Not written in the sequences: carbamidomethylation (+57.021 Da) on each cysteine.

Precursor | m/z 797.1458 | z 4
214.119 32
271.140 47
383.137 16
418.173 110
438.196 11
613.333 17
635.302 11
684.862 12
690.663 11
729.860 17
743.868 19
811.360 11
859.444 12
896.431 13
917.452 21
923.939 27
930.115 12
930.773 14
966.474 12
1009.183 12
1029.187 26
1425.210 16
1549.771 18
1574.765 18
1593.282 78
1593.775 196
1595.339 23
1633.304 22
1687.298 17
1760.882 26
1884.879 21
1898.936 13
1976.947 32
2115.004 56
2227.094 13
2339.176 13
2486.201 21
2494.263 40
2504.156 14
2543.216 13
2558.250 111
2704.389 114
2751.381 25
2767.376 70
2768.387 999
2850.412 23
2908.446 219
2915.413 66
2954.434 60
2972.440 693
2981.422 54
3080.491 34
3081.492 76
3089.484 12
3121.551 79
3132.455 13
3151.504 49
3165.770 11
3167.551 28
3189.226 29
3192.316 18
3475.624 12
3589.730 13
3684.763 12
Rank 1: NVGM(ox)PIAM(ox)LLHTDGAHERPGGDATVTISHR
Probability: 90%
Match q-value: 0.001
Order taken from the database: N1-V2, P5-I6, A7-L9, L10-H11, T12-D13, G14-R30
Identified fragments: 214.119 b2, 271.140 b3, 418.173 b4, 743.868 y28^4, 1593.282 precursor^2, 1593.775 precursor^2 isotope, 1760.882 y17, 1976.947 y19, 2227.094 y21, 2494.263 y24-64, 2558.250 y24, 2704.389 y26-64, 2751.381 y26-17, 2768.387 y26, 2908.446 y28-64, 2915.413 y27, 2954.434 y28-18, 2972.440 y28

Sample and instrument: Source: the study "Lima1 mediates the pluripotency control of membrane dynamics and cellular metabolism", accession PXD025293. Sample organism: Mus musculus. Proximity-biotinylated lysates (1 mg) digested with LysC/trypsin; biotinylated peptides enriched with anti-biotin antibody beads; C18 Stage tips; nanoElute C18 90 min gradient; timsTOF Pro positive mode PASEF. The sample: treatment: proximity-dependent biotinylation of Lima1 interactors; extract: anti-biotin antibody enrichment of biotinylated peptides. Digestion of the proteins employed trypsin. Spectra from timsTOF Pro. Processing: isotope clusters collapsed and converted to charge 1; other peaks left as measured.